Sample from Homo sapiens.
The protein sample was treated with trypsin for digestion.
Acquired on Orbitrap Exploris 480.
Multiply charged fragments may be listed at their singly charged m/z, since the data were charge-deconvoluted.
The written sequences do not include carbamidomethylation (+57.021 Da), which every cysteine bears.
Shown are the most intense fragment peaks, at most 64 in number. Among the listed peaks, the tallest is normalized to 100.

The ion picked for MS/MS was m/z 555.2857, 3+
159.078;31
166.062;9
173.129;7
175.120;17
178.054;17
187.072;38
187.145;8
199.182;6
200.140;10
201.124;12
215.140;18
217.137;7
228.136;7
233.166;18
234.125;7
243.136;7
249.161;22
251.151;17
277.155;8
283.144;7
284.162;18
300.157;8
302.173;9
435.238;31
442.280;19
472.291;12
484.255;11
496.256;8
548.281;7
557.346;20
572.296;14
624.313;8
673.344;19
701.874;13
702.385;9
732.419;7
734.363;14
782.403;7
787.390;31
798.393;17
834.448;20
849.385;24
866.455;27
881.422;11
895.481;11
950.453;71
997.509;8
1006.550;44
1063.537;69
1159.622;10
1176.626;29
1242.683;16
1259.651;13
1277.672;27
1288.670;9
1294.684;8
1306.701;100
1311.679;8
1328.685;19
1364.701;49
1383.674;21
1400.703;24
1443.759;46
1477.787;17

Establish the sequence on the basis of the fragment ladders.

The neutral mass is 1662.835 Da for the 3+ precursor at m/z 555.2857.

Start at 19.018 (water plus a proton) and follow the y series from the C-terminus:
y1 175.120: +156.102 = R
y3 435.238: +260.118 = a gap (could be L/I + M(+15.99), or P + Y, in either order)
y4 572.296: +137.058 = H
y5 673.344: +101.048 = T
y6 787.390: +114.046 = N
y7 950.453: +163.063 = Y
y8 1063.537: +113.084 = L/I
y9 1176.626: +113.089 = L/I
y10 1277.672: +101.046 = T
y11 1364.701: +87.029 = S
y12 1477.787: +113.086 = L/I
From the last y ion to the intact peptide (MH+): 186.06 = a gap (could be A + D, or E + G, in either order)

b-ion ladder, read starting at the N-terminus, from a single proton (1.007):
b 187.072: +186.065 = a gap (could be W, or A + D, or E + G, in either order)
b 300.157: +113.085 = L/I

From these steps alone: [gap 186.065]LSTLLYNTH[gap 260.118]R. L stands for leucine or isoleucine, which have the same mass.

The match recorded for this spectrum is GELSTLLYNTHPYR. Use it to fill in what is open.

186.065 = GE (calculated 186.064)
260.118 = PY (calculated 260.116)
The peptide's calculated mass is 1662.837 Da.

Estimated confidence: secure, 99%
Peak assignments: 159.078 a2; 175.120 y1; 187.072 b2; 284.162 internal LST-H2O; 300.157 b3; 302.173 internal LST; 435.238 y3; 572.296 y4; 673.344 y5; 787.390 y6; 950.453 y7; 1063.537 y8; 1176.626 y9; 1259.651 y10-H2O; 1277.672 y10; 1364.701 y11; 1477.787 y12